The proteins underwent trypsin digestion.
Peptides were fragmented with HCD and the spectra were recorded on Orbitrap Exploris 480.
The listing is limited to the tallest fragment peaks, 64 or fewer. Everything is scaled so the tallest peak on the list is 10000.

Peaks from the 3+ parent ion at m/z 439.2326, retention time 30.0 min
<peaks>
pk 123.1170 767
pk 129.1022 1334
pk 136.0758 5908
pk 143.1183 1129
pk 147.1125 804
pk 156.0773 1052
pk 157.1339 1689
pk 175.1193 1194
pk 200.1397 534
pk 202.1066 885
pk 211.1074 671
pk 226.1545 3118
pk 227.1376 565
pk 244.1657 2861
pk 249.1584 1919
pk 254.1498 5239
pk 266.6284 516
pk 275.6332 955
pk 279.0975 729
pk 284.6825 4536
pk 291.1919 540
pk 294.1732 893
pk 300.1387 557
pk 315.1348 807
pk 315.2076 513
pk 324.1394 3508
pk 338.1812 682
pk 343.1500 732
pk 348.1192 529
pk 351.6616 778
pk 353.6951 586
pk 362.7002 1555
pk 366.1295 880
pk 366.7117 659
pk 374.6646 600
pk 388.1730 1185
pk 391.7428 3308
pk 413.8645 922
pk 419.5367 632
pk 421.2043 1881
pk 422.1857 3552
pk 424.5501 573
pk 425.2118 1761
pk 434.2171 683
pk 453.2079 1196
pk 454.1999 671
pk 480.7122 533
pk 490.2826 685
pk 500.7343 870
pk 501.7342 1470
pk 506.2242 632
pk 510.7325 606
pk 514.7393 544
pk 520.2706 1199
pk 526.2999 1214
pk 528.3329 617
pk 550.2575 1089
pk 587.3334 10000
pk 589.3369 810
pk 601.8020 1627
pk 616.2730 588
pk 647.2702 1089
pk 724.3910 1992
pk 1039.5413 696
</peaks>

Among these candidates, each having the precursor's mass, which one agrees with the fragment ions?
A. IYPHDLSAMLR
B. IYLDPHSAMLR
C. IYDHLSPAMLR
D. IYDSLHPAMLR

Option D.

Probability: 99%
Matched peaks: y5 at 587.3334 | imm Y at 136.0758 | y6 at 724.3910 | a2 at 249.1584 | y10(2+) at 601.8020 | y6(2+) at 362.7002 | y9(2+) at 520.2706 | int(DSLH) at 453.2079 | y1 at 175.1193 | y5(2+) at 294.1732 | int(YDS) at 366.1295 | y9 at 1039.5413 | y4 at 490.2826 | int(SLH) at 338.1812 | int(PAM) at 300.1387 | b9(2+) at 514.7393 | int(YDS-18) at 348.1192